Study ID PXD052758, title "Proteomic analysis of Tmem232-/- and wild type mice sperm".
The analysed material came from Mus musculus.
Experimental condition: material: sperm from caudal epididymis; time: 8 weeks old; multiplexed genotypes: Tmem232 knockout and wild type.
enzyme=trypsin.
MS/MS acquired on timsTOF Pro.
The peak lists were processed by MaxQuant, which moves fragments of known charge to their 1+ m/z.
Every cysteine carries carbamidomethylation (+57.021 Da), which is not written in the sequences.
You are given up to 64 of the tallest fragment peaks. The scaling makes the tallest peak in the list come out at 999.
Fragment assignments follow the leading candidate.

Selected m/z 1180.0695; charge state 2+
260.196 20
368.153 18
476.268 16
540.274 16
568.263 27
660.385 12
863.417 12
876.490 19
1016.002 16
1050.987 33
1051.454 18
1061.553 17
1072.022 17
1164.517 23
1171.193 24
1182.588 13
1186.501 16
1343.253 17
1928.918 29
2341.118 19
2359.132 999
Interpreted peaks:
- 260.196: y2+ +IK
- 476.268: y4+ +TD
- 660.385: y6+ +AL
- 1061.553: y10+
- 1928.918: y17+
- 1072.022: y19++ +IT
- 568.263: b5+
- 540.274: a5+
Leading candidate: SEITHELDEMIGETNALTDIK (confidence 0.90)
PTMs: none
Formula: C99H163N25O39S
Calculated monoisotopic mass: 2358.1261 Da
Error: -0.7 ppm
Intensity explained: 11%
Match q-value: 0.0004
Protein match: Tektin-3 (Tekt3, Q6X6Z7)
Residues: 158-178
Species: Mus musculus
Neutral mass: 2358.124 Da
Residues the ladder does not order: S1-E2, I3-T4, E6-I11, G12-N15, A16-L17, T18-D19, I20-K21